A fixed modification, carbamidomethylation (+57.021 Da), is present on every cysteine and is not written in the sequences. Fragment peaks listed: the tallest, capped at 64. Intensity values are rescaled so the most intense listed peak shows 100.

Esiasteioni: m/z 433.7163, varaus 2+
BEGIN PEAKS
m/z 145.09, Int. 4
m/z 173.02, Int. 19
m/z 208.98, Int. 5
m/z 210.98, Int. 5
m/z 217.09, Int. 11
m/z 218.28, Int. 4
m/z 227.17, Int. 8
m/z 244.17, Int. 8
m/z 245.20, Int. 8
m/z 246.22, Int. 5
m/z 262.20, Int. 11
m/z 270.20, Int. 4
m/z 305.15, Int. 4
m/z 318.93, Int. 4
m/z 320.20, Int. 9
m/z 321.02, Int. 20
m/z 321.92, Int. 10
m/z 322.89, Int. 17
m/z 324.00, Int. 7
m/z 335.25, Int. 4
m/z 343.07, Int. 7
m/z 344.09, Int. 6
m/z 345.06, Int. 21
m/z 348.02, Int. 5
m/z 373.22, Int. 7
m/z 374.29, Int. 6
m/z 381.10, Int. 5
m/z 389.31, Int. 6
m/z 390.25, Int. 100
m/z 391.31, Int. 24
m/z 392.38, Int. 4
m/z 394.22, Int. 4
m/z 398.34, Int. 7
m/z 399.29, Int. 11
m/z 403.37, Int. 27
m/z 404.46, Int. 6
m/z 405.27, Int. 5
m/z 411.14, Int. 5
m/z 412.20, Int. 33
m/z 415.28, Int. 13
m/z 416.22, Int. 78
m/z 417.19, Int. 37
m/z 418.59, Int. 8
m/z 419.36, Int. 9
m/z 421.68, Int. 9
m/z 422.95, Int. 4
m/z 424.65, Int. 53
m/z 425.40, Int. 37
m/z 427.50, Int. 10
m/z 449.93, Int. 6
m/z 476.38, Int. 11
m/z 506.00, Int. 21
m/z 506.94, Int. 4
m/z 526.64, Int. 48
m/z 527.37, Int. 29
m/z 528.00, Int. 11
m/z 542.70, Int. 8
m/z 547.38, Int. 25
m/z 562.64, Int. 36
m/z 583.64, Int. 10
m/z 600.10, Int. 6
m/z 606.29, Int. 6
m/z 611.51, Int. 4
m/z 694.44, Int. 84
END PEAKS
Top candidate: [Carbamyl]-EFADTLK (0.85)
Elemental formula: C38H59N9O14; Calculated monoisotopic mass: 865.4181 Da; Intensity explained: 21%; Bonds covered: 3 of 6; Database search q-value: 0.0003; Protein match: UPF0111 protein YkaA (ykaA, O34454); Organism: Bacillus subtilis; Measured neutral mass: 865.418 Da; Residues whose order the peaks leave open: D4-K7
Peak annotations:
a1+: 145.09
b1+: 173.02
b2+: 320.20
b3-H2O+: 373.22
precursor-H2O++: 424.65
y4+: 476.38
y5+: 547.38
y6+: 694.44

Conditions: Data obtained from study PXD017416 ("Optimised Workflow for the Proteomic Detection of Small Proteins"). The sample was obtained from Bacillus subtilis subsp. subtilis str. 168. Recorded for this sample: strain: 168 trp+; material: cells; extract: Lys-C digest; method: LTQ Orbitrap Elite, CID. For these spectra the fragmentation method was CID. Fragment tolerance: 0.5 m/z.